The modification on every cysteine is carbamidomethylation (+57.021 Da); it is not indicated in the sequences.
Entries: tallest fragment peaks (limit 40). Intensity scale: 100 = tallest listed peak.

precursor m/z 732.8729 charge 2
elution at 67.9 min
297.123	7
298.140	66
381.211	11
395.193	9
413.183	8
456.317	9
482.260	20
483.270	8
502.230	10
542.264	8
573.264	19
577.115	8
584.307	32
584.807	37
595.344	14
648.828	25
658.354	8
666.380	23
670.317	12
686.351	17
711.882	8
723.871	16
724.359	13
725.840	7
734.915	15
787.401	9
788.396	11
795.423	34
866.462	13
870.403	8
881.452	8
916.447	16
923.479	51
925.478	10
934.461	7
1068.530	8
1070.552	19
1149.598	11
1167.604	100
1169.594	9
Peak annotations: 381.211 = y3 | 482.260 = y4 | 595.344 = y5 | 666.380 = y6 | 795.423 = y7 | 866.462 = y8 | 923.479 = y9 | 1070.552 = y10 | 1167.604 = y11 | 584.307 = y11++ | 648.828 = y12++ | 298.140 = b3 | 395.193 = b4 | 542.264 = b5 | 670.317 = b7 | 870.403 = b9 | 1149.598 = y11-H2O | 723.871 = precursor-H2O++ | 724.359 = precursor-NH3++ | 502.230 = int(PFGAE) | 573.264 = int(PFGAEA) | 584.807 = y11++ isotope
Top candidate: PAEPFGAEALTFSK [99%]
Elemental formula: C68H101N15O21 | Calculated monoisotopic mass: 1463.7296 Da | Mass error: +1.1 ppm | Observed mass: 1463.731 Da | Termini: one end was not made by the enzyme | Order taken from the database: P1-A2, F12-K14

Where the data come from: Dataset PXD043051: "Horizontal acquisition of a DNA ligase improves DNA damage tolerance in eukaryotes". Organism of origin: Adineta vaga. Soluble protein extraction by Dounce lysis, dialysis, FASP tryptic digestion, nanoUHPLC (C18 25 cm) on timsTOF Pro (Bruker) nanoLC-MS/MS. Sample conditions: material: whole animal soluble protein extract. Digested with trypsin. Acquired on timsTOF Pro.